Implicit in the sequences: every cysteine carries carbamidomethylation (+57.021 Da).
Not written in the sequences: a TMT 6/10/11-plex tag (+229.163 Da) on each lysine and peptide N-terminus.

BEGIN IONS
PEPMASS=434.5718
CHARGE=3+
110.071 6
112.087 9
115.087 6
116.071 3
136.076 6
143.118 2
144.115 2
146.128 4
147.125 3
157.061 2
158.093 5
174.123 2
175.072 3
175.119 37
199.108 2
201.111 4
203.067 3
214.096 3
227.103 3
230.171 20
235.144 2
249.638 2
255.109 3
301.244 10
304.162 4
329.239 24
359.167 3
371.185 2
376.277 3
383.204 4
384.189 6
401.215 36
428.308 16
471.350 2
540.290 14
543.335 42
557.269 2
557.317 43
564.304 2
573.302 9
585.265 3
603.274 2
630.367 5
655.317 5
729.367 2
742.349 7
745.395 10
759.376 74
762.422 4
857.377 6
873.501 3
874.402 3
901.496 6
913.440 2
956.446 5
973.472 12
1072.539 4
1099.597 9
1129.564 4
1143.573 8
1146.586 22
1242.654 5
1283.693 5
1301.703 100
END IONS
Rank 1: VVDSDRPER, almost certain
Modifications: only the fixed ones
Calculated monoisotopic mass: 1300.6938 Da
Precursor error: -0.2 ppm
Cleavages seen: 8 of 8
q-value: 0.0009
Protein: Cadherin-13 (CDH13, P55290)
Location: 162-170
Measured neutral mass: 1300.694 Da
Ion assignments:
| m/z | ion |
|---|---|
| 1301.703 | precursor |
| 759.376 | y6 |
| 557.317 | y4 |
| 543.335 | b3 |
| 175.119 | y1 |
| 401.215 | y3 |
| 329.239 | b1 |
| 230.171 | tag ion |
| 428.308 | b2 |
| 540.290 | y4-NH3 |
| 973.472 | y8 |
| 745.395 | b5 |
| 301.244 | a1 |
| 112.087 | Imm-R-NH3 |
| 742.349 | y6-NH3 |
| 901.496 | b6 |
| 857.377 | y7-NH3 |
| 384.189 | y3-NH3 |
| 158.093 | y1-NH3 |
| 956.446 | y8-NH3 |
| 630.367 | b4 |
| 655.317 | y5-NH3 |
| 304.162 | y2 |
| 201.111 | y3++ |
| 383.204 | y3-H2O |
| 227.103 | internal-PE |
| 359.167 | internal-SDR |
| 873.501 | a6 |
| 203.067 | internal-DS |
| 175.072 | internal-DS-CO |
| 874.402 | y7 |
| 564.304 | b8++ |
| 371.185 | y6-H2O++ |
| 199.108 | internal-PE-CO |

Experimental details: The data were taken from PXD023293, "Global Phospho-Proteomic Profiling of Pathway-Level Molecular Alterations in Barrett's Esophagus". The specimen is from Homo sapiens. The sample: material: esophageal biopsy; multiplexed: Barrett's esophagus, paired adjacent normal and non-Barrett's control biopsies. Enzyme used for proteolysis: trypsin. The instrument in this experiment was Q Exactive HF-X. Multiply charged fragments may be listed at their singly charged m/z, since the data were charge-deconvoluted.